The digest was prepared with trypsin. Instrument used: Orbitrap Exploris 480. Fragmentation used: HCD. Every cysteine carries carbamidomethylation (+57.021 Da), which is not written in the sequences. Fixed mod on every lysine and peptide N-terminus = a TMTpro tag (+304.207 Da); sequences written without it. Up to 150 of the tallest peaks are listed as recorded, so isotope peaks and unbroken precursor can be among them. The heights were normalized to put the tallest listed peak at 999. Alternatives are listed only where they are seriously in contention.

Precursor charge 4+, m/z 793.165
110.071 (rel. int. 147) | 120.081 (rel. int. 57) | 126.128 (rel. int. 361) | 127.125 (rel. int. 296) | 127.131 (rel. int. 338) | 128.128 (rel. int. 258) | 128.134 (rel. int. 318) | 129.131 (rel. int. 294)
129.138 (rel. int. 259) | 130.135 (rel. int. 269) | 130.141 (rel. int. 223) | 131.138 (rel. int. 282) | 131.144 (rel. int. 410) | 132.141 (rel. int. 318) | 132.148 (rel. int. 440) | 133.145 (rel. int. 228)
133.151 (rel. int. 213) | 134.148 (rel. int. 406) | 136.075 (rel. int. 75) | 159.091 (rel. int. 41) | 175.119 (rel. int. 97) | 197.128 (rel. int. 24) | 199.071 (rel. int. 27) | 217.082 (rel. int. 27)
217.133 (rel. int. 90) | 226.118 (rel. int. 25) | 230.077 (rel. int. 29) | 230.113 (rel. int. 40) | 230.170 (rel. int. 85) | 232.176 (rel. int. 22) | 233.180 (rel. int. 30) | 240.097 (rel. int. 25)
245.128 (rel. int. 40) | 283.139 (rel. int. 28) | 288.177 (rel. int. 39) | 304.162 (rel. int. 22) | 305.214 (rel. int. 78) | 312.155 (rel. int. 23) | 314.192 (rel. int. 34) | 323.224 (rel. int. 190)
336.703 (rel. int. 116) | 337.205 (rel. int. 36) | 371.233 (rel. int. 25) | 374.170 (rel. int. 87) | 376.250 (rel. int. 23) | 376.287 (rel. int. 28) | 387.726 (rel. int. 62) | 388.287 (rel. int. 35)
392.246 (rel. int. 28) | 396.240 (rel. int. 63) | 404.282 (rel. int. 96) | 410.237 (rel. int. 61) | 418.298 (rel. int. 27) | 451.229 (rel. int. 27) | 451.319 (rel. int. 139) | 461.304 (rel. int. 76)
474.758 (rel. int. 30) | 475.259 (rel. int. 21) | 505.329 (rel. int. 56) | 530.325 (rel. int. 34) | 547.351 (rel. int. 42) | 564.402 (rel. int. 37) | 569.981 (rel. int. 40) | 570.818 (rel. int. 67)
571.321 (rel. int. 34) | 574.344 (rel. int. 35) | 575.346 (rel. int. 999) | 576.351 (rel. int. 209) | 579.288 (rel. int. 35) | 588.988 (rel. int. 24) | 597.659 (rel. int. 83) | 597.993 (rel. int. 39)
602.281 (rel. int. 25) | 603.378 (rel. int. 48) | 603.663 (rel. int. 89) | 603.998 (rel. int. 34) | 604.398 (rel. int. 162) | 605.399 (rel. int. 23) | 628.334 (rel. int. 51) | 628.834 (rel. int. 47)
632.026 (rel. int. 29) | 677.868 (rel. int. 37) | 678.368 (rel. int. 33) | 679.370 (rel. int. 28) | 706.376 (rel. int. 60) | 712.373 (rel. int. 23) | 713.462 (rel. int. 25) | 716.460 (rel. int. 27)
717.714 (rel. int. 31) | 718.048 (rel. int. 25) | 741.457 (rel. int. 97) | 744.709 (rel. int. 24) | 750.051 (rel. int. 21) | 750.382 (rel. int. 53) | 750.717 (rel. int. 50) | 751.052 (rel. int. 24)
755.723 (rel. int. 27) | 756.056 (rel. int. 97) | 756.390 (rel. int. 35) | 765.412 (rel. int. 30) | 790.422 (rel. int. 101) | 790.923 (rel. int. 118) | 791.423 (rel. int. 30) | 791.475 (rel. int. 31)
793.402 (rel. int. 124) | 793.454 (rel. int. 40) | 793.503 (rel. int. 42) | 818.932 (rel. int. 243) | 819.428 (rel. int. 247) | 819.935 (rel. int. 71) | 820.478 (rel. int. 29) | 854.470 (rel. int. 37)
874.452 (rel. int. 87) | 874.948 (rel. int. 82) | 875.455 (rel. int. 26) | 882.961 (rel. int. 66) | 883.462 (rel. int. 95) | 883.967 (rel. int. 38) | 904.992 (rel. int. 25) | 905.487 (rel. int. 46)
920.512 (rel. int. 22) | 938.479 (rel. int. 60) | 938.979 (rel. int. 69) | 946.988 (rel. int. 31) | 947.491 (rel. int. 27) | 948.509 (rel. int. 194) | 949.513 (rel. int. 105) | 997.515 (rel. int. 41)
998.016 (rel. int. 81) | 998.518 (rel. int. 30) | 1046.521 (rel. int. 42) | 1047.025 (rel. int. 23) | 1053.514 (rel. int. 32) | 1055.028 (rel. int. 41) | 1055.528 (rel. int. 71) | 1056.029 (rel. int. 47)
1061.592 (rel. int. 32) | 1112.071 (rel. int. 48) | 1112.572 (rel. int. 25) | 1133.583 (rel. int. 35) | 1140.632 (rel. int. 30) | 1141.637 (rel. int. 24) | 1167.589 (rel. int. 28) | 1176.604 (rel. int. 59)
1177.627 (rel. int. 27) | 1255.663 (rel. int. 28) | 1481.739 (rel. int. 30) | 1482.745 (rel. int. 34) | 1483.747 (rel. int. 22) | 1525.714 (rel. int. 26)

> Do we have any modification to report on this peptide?
No.

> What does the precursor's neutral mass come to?
The value is 3168.631 Da, the product of (m/z − 1.00728) and 4.

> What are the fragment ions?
[(175.119, "y1"), (304.162, "y2"), (451.229, "y3"), (226.118, "y3^2"), (579.288, "y4"), (1140.632, "y6"), (570.818, "y6^2"), (1255.663, "y7"), (628.334, "y7^2"), (677.868, "y8^2"), (790.422, "y10^2"), (818.932, "y11^2"), (882.961, "y12^2"), (946.988, "y13^2"), (997.515, "y14^2"), (1055.028, "y15^2"), (404.282, "b1"), (461.304, "b2"), (575.346, "b3"), (948.509, "b6"), (1061.592, "b7"), (874.452, "y12-NH3^2"), (938.479, "y13-NH3^2"), (1046.521, "y15-NH3^2"), (1167.589, "y17-NH3^2"), (376.287, "a1"), (547.351, "a3"), (920.512, "a6"), (199.071, "int(DT-H2O)"), (217.082, "int(DT)"), (217.133, "int(PF-CO)"), (230.113, "int(TQ)"), (245.128, "int(PF)"), (283.139, "int(QGP)"), (374.170, "int(PFE)"), (602.281, "int(PFELD)"), (120.081, "imm. F"), (305.214, "cleaved tag"), (126.128, "reporter"), (127.125, "reporter"), (127.131, "reporter"), (128.128, "reporter"), (128.134, "reporter"), (129.131, "reporter"), (129.138, "reporter"), (130.135, "reporter"), (130.141, "reporter"), (131.138, "reporter"), (131.144, "reporter"), (132.141, "reporter"), (132.148, "reporter"), (133.145, "reporter"), (133.151, "reporter"), (134.148, "reporter"), (571.321, "y6^2+i"), (576.351, "b3+i"), (628.834, "y7^2+i"), (678.368, "y8^2+i"), (790.923, "y10^2+i"), (791.423, "y10^2+2i"), (819.428, "y11^2+i"), (819.935, "y11^2+2i"), (874.948, "y12-NH3^2+i"), (875.455, "y12-NH3^2+2i"), (883.462, "y12^2+i"), (883.967, "y12^2+2i"), (938.979, "y13-NH3^2+i"), (947.491, "y13^2+i"), (949.513, "b6+i"), (998.016, "y14^2+i"), (998.518, "y14^2+2i"), (1047.025, "y15-NH3^2+i"), (1055.528, "y15^2+i"), (1056.029, "y15^2+2i"), (1141.637, "y6+i")]

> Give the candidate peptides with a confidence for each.
- VGNPFELDTQQGPQVDKEQFER | high

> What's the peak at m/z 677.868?
The annotation at m/z 677.868 is y8^2, which stands for the last 8 residues (VDKEQFER), charge 2+.

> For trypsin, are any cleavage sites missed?
Total missed: 1 (after K17).